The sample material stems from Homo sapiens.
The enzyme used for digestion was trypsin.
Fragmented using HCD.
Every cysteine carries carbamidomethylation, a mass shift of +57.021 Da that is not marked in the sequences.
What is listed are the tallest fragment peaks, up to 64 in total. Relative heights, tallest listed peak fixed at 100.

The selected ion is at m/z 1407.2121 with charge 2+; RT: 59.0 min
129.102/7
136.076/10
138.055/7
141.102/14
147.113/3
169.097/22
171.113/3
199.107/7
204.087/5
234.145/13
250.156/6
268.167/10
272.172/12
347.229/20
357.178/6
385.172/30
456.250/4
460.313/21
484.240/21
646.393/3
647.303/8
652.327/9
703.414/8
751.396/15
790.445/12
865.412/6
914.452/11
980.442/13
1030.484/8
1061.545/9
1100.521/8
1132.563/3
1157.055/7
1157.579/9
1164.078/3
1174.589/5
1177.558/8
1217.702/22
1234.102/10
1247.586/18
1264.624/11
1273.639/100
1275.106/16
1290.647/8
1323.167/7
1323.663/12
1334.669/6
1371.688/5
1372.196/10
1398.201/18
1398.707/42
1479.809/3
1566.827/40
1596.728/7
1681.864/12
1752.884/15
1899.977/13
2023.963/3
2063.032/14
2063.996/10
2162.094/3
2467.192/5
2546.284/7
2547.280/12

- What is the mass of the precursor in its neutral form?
  2812.410 Da, calculated as (m/z − 1.00728) × 2.

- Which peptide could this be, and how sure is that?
  APVPTGEVYFADSFDRGTLSGWILSK (0.99)

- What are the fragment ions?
  1273.639 y23++
1398.707 prec-NH3++
1566.827 y14
385.172 internal PTGE
1217.702 y11
169.097 b2
460.313 y4
484.240 internal PTGEV
347.229 y3
1398.201 prec-H2O++
1247.586 b12
1752.884 y16
751.396 b8
141.102 a2
2063.032 y18
1899.977 y17
234.145 y2
790.445 y7
1323.663 y24++ iso1
2547.280 y23 iso1
1681.864 y15
914.452 b9
1264.624 y23-H2O++
268.167 b3
136.076 imm Y
1372.196 y25++ iso1
1234.102 b23++
652.327 b7
1061.545 b10
647.303 internal PTGEVY
1290.647 b24++
703.414 y6
1177.558 b22++
129.102 y1-H2O
1596.728 b15
199.107 internal PT
1323.167 y24++
2546.284 y23
250.156 b3-H2O
1371.688 y25++
2467.192 b23
1174.589 y21++
646.393 y5
1132.563 b11
2023.963 b19
147.113 y1
1479.809 y13
171.113 internal PT-CO
2162.094 y19

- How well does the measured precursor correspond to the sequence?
  The error is +0.9 ppm relative to the theoretical m/z of 1407.2109.